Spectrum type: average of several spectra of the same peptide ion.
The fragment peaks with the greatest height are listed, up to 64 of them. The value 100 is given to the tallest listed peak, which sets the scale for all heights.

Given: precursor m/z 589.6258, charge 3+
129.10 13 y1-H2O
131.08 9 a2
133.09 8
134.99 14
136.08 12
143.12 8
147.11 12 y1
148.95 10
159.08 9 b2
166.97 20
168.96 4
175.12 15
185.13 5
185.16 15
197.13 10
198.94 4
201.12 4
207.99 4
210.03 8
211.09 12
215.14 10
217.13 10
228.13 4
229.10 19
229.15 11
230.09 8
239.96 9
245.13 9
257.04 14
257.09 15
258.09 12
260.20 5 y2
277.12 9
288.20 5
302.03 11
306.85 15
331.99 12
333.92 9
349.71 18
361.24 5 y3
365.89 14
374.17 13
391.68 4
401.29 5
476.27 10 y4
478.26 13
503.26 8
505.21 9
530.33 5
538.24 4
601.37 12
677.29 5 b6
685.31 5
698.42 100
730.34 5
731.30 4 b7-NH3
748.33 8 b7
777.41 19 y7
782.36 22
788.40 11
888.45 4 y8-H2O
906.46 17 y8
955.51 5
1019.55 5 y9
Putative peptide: SAFEQNALEGMLDTLK
ID confidence: 99%
Chemical formula: C76H123N19O27S

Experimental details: The sample analysed here came from Escherichia coli. Acquired with HCD fragmentation.